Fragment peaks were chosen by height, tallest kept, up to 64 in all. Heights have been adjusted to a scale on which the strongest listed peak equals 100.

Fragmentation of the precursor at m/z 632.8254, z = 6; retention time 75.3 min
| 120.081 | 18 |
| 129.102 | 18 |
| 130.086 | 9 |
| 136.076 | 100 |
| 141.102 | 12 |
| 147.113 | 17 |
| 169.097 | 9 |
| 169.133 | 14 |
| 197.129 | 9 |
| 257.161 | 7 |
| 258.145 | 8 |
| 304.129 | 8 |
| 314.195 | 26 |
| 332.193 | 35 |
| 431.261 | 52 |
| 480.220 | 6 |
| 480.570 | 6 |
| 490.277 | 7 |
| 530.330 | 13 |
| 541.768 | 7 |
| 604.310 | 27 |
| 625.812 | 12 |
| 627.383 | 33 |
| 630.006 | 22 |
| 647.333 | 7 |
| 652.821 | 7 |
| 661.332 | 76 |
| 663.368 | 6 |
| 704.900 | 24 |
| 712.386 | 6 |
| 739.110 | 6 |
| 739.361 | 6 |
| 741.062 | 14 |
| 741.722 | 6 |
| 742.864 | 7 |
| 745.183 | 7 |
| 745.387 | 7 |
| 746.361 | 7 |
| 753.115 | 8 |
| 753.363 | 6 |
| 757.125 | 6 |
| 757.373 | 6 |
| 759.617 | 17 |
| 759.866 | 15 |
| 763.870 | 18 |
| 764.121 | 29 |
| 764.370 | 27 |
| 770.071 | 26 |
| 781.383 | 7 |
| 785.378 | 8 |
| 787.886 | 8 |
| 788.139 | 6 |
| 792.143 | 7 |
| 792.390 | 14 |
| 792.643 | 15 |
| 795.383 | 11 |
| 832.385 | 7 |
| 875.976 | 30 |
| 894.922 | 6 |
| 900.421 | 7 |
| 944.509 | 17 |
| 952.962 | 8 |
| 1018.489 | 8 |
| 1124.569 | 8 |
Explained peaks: 147.113 y1 +K, 332.193 y3 +GQ, 431.261 y4 +V, 530.330 y5 +V, 627.383 y6 +P, 314.195 y6++, 704.900 y13++, 875.976 y17++, 944.509 y18++ +H, 630.006 y18+++, 741.062 y21+++ +SFV, 770.071 y22+++ +S, 169.097 b2 +AP, 490.277 b5 +AHL, 604.310 b10++, 661.332 b11++ +N, 742.864 b12++ +Y, 952.962 b16++, 795.383 b21+++, 129.102 y1-H2O, 130.086 y1-NH3, 257.161 y2-H2O, 258.145 y2-NH3, 652.821 b11-NH3++, 894.922 b15-NH3++, 141.102 a2, 169.133 int PV-CO, 197.129 int PV, 120.081 immonium F, 136.076 immonium Y
ID: APAHLHRFYNNYSSFVHGGLDAPNRETLPVVGQK
Posterior probability: 0.90
Alternatives: none in contention
Modified residues: none; Elemental formula: C171H255N51O48; Monoisotopic mass: 3790.9081 Da; Mass error: +0.2 ppm; Cleavages seen: 14 of 33; Taxon: Trichoplusia ni; Observed mass: 3790.909 Da; Order taken from the database: A1-P2, A3-L5, H6-N10, S14-V16, G18-D21, A22-L28, G32-Q33

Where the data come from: Taxonomy: Trichoplusia ni. Recorded for this sample: strain: High Five cells; material: purified recombinant human UBR4/KCMF1/CALM1 complex with copurified insect proteins; extract: HisTrap affinity and size-exclusion purification. Protease used: trypsin. The instrument in this experiment was Orbitrap Exploris 480; ions were fragmented by HCD.